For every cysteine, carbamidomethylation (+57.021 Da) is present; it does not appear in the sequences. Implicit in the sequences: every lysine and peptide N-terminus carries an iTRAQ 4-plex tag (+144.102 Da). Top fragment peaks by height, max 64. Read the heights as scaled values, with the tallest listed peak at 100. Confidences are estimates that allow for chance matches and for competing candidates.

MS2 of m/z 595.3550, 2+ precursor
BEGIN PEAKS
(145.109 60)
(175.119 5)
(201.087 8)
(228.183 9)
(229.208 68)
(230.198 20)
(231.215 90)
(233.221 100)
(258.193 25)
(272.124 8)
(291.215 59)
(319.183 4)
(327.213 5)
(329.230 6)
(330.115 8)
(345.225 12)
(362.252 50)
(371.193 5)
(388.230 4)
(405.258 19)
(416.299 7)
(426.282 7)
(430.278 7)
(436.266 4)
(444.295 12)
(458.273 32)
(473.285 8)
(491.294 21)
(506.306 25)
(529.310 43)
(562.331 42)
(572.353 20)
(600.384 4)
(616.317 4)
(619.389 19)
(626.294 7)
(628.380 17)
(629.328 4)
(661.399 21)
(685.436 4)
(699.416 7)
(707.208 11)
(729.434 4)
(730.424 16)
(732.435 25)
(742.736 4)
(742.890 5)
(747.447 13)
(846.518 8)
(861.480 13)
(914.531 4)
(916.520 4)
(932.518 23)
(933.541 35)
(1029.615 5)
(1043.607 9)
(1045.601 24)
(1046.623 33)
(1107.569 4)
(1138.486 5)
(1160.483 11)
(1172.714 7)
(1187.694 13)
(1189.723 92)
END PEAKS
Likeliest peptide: LAEAVAEAK [confident, 99%]
Molecular formula: C47[13C]6H92N12[15N]2O16
Calculated mass: 1188.6958 Da
Error: -0.3 ppm
Marked peaks:
* 145.109 = intact tag
* 230.198 = a1
* 258.193 = b1
* 272.124 = int AEA
* 291.215 = y1
* 329.230 = b2
* 345.225 = y2-NH3
* 362.252 = y2
* 371.193 = int AEAV
* 430.278 = a3
* 458.273 = b3
* 473.285 = y3-H2O
* 491.294 = y3
* 529.310 = b4
* 562.331 = y4
* 600.384 = a5
* 628.380 = b5
* 661.399 = y5
* 699.416 = b6
* 732.435 = y6
* 861.480 = y7
* 932.518 = y8
Looks chimeric with: LSVQLTNK, 2+, precursor 595.87. Ions: y2 405.258, b3 444.295, y3 506.306, b4 572.353, y4 619.389, b5 685.436, y5 747.447, y6 846.518

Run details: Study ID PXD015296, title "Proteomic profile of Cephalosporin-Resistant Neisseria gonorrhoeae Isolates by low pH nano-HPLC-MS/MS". The sample analysed here came from Neisseria gonorrhoeae. The sample: material: cells; medium: GC agar; time: 20 h growth; extract: whole-cell lysate, tryptic peptides; itraq channels: reference strain ATCC 49226 (114) and three cephalosporin-resistant clinical isolates (115, 116, 117). Protease used: trypsin. Instrument | Q Exactive.